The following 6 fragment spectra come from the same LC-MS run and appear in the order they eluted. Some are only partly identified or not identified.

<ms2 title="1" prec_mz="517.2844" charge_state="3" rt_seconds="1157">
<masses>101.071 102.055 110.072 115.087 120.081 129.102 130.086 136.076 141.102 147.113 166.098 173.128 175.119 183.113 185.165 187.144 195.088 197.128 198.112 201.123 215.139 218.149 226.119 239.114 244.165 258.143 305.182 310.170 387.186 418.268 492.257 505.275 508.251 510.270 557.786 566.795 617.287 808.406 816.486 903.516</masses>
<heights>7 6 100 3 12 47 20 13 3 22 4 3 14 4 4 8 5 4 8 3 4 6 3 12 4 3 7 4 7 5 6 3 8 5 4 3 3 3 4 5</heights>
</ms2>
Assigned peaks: 147.113 y_1+ +K, 218.149 y_2+ +A, 305.182 y_3+ +S, 418.268 y_4+ +L, 816.486 y_7+ +GK(glut)V, 903.516 y_8+ +S, 239.114 b_2+ +HT, 510.270 b_5+ +LTG, 566.795 b_10++, 129.102 y_1-H2O+, 130.086 y_1-NH3+, 201.123 y_2-NH3+, 492.257 b_5-H2O+, 387.186 b_8-H2O++, 508.251 b_9-H2O++, 557.786 b_10-H2O++, 187.144 int. TL-CO, 195.088 int. GH, 197.128 int. TL-H2O, 215.139 int. TL, 110.072 immonium H
ID: HTLTGHSGK(glut)VLSAK
Estimated confidence: strong, 85%
Backbone bonds with an ion: 8 of 13 | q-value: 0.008 | Stretches of unproven order: H1-T2, L3-G5, G8-V10

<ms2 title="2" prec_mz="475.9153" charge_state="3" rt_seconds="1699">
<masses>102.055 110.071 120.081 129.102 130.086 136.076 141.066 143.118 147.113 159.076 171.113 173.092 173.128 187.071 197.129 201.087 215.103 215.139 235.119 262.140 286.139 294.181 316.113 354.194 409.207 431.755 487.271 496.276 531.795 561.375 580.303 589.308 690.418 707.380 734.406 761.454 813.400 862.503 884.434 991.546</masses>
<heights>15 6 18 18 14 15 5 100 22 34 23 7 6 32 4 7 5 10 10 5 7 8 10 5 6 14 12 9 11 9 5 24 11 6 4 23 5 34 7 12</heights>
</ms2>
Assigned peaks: 147.113 y_1+ +K, 262.140 y_2+ +D, 215.139 b_2+ +TL, 129.102 y_1-H2O+, 130.086 y_1-NH3+, 197.129 b_2-H2O+, 120.081 immonium F
ID: TLNNKFAS(fo)FIDK
Estimated confidence: very weak, 15%
Also possible: TLNNK(fo)FASFIDK [very weak, 15%]

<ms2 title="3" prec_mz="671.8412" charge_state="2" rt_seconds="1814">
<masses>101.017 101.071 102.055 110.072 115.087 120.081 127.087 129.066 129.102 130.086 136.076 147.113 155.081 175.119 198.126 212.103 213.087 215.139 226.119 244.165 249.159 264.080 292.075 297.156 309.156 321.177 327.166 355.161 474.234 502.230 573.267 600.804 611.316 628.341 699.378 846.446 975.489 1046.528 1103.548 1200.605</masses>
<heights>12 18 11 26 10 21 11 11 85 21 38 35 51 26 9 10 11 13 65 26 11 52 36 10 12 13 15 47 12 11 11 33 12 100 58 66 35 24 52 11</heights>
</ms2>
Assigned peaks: 175.119 y_1+ +R, 628.341 y_4+ +PNK(glut), 699.378 y_5+ +A, 846.446 y_6+ +F, 975.489 y_7+ +E, 1046.528 y_8+ +A, 1103.548 y_9+ +G, 1200.605 y_10+ +P, 600.804 y_10++, 297.156 b_4+, 611.316 y_4-NH3+, 115.087 a_2+, 101.071 int. GA-CO, 127.087 int. PG-CO, 129.066 int. GA, 155.081 int. PG, 212.103 int. PN, 226.119 int. APG, 355.161 int. PGAE, 502.230 int. PGAEF, 573.267 int. PGAEFA, 102.055 immonium E, 120.081 immonium F
ID: AAPGAEFAPNK(glut)R
Estimated confidence: strong, 90%
Backbone bonds with an ion: 8 of 11 | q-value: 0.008 | Stretches of unproven order: P9-K11

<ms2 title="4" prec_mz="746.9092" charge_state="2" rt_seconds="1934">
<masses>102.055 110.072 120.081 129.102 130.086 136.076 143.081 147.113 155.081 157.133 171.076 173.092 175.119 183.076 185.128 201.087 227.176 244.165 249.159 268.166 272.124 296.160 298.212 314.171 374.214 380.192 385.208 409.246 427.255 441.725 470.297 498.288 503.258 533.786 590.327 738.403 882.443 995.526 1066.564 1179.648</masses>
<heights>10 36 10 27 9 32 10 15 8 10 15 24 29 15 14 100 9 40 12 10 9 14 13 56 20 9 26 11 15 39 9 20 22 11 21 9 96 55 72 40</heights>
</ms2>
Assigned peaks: 175.119 y_1+ +R, 374.214 y_3+ +AQ, 503.258 y_4+ +E, 882.443 y_6+ +HK(glut), 441.725 y_6++, 995.526 y_7+ +I, 1066.564 y_8+ +A, 533.786 y_8++, 1179.648 y_9+ +L, 590.327 y_9++, 201.087 b_2+ +EA, 314.171 b_3+ +I, 427.255 b_4+ +L, 498.288 b_5+ +A, 183.076 b_2-H2O+, 296.160 b_3-H2O+, 409.246 b_4-H2O+, 102.055 a_1+, 173.092 a_2+, 470.297 a_5+, 738.403 precursor-NH3++, 157.133 int. AI-CO, 185.128 int. AI, 227.176 int. IL, 298.212 int. AIL, 380.192 int. HK(glut), 110.072 immonium H
ID: EAILAIHK(glut)EAQR
Estimated confidence: strong, 90%
Backbone bonds with an ion: 8 of 11 | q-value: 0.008 | Stretches of unproven order: E1-A2, H7-K8, A10-Q11

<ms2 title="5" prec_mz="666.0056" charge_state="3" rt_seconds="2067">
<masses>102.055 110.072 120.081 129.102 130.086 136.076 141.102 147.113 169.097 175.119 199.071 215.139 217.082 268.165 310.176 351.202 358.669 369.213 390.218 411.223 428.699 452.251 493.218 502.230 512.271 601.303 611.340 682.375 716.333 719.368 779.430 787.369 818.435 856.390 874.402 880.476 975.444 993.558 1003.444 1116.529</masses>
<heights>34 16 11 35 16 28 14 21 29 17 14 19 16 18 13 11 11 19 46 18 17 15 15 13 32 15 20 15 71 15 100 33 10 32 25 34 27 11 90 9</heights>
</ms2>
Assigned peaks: none made
ID: unidentified

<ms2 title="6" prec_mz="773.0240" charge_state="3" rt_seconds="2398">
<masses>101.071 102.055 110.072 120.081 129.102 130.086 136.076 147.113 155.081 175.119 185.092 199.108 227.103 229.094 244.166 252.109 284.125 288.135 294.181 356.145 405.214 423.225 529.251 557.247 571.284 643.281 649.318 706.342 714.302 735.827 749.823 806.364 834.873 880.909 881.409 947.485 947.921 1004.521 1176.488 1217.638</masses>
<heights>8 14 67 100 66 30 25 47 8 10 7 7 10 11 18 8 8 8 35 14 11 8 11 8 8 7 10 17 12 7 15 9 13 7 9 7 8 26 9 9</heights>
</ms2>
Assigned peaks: 147.113 y_1+ +K, 294.181 y_2+ +F, 423.225 y_3+ +E, 649.318 y_5+ +PE, 706.342 y_6+ +G, 947.485 y_9+ +GAL, 571.284 y_11++ +HG, 880.909 y_15++, 557.247 b_5+, 1176.488 b_9+, 714.302 b_12++ +HGG, 749.823 b_13++ +A, 806.364 b_14++ +L, 834.873 b_15++ +G, 947.921 b_17++ +PE, 129.102 y_1-H2O+, 130.086 y_1-NH3+, 405.214 y_3-H2O+, 288.135 b_3-H2O+, 529.251 a_5+, 155.081 int. GP, 199.108 int. PE-CO, 227.103 int. PE, 252.109 int. NH, 284.125 int. GPE, 356.145 int. PEE, 102.055 immonium E, 110.072 immonium H, 120.081 immonium F, 881.409 y_15++ isotope
ID: ASFNHFDK(glut)DHGGALGPEEFK
Estimated confidence: strong, 85%
Backbone bonds with an ion: 10 of 19 | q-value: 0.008 | Stretches of unproven order: A1-H5, F6-D9, H10-G11, P16-E17

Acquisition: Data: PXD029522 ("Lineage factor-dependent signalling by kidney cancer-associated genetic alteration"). This one is from Homo sapiens. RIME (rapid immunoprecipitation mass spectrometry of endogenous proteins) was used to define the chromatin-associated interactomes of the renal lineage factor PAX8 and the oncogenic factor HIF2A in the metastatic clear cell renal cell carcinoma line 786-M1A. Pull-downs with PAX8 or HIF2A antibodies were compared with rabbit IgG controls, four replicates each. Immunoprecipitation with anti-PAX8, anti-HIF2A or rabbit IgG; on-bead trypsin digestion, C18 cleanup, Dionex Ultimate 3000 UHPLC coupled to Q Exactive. Recorded for this sample: material: cells; health: clear cell renal cell carcinoma; treatment: anti-PAX8 pull-down. Digestion protease: trypsin. Tandem mass spectra were obtained on Q Exactive by means of HCD fragmentation.